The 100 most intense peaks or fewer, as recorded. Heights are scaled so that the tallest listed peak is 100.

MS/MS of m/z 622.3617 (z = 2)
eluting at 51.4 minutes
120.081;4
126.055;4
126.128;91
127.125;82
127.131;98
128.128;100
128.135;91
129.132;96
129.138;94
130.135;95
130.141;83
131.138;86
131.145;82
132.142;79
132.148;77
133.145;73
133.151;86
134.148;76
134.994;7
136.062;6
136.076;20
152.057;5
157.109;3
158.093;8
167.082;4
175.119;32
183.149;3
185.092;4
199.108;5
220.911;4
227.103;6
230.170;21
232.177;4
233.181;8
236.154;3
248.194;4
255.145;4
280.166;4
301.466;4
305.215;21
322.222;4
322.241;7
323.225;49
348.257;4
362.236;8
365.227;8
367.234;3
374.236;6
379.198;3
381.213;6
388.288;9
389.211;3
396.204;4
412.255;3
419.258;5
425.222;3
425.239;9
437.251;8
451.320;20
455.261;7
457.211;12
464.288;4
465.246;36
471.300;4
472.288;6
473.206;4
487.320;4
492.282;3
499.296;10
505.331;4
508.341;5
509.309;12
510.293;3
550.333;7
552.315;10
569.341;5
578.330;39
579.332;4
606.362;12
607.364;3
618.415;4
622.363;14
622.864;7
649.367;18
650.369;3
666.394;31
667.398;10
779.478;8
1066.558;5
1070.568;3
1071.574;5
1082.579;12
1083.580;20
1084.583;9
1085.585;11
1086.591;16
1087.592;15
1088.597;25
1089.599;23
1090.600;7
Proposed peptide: [+304.2071]-C[+57.0215]LPPPSIR
Estimated probability: 99%
Alternatives: none
PTMs: a TMTpro tag on the N-terminus and carbamidomethylation on C1
Chemical formula: C49[13C]7H95N13[15N]2O14S
Precursor mass error: +0.7 ppm
Bond coverage: 5 of 7
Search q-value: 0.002
From protein: Serine palmitoyltransferase 1 (Sptlc1, O35704)
Location: 438-445
Neutral mass: 1242.709 Da
Annotated peaks: [(126.128, "reporter"), (127.125, "reporter"), (127.131, "reporter"), (128.128, "reporter"), (128.135, "reporter"), (129.132, "reporter"), (129.138, "reporter"), (130.135, "reporter"), (130.141, "reporter"), (131.138, "reporter"), (131.145, "reporter"), (132.142, "reporter"), (132.148, "reporter"), (133.145, "reporter"), (133.151, "reporter"), (134.148, "reporter"), (157.109, "y1-H2O"), (158.093, "y1-NH3"), (175.119, "y1"), (305.215, "cleaved tag"), (379.198, "internal PPPS"), (437.251, "a1"), (455.261, "y4-NH3"), (465.246, "b1"), (472.288, "y4"), (492.282, "internal PPPSI"), (550.333, "a2"), (552.315, "y5-NH3"), (569.341, "y5"), (578.330, "b2"), (579.332, "b2 iso1"), (622.363, "p^2+"), (622.864, "p^2+ iso1"), (649.367, "y6-NH3"), (650.369, "y6-NH3 iso1"), (666.394, "y6"), (667.398, "y6 iso1"), (779.478, "y7")]

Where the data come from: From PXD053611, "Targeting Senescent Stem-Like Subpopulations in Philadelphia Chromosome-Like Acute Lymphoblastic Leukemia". This sample is of Mus musculus origin. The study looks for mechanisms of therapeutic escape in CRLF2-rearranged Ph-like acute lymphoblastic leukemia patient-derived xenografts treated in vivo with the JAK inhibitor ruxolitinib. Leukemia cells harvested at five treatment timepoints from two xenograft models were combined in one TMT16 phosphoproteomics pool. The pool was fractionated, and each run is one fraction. Experimental condition: run type: fraction series; material: leukemia cells from xenograft; health: CRLF2-rearranged Ph-like B-cell acute lymphoblastic leukemia; treatment: ruxolitinib in vivo; extract: TiO2 phosphopeptide enrichment; mixed channels: ruxolitinib 0, 3, 7, 28, 56 days in two xenograft models; fraction: 18. Protease: trypsin. Spectra were recorded on Q Exactive HF using HCD fragmentation.